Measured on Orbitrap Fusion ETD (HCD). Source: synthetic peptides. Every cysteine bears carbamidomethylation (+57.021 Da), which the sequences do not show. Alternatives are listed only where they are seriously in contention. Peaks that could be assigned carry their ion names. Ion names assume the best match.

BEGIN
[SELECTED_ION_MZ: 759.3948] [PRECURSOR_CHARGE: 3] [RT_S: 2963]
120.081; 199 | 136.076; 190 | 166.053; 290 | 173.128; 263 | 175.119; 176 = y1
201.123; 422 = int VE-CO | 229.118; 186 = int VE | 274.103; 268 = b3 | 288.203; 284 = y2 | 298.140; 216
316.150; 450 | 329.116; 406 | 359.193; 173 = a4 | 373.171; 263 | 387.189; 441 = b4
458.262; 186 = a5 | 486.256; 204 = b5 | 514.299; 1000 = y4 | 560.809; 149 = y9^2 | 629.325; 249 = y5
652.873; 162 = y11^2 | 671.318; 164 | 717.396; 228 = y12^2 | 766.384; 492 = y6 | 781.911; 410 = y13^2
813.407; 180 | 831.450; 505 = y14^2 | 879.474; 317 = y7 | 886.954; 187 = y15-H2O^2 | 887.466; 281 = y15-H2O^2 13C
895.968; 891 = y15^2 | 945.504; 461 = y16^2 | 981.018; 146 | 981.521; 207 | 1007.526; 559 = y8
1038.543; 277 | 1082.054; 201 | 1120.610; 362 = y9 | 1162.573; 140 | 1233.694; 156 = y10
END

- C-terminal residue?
  R, that is, arginine.

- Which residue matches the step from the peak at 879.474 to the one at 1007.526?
  Measured gap 128.052 versus residue mass 128.059: a match to glutamine (Q).

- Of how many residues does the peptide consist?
  Length: 20 residues.

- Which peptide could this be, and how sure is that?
  SDAIVEVEEALIQIHDPELR
P(correct): 99%
Other contenders: none found

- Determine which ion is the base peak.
  The m/z 514.299 peak is y4, meaning the last 4 residues (PELR), charge 1+.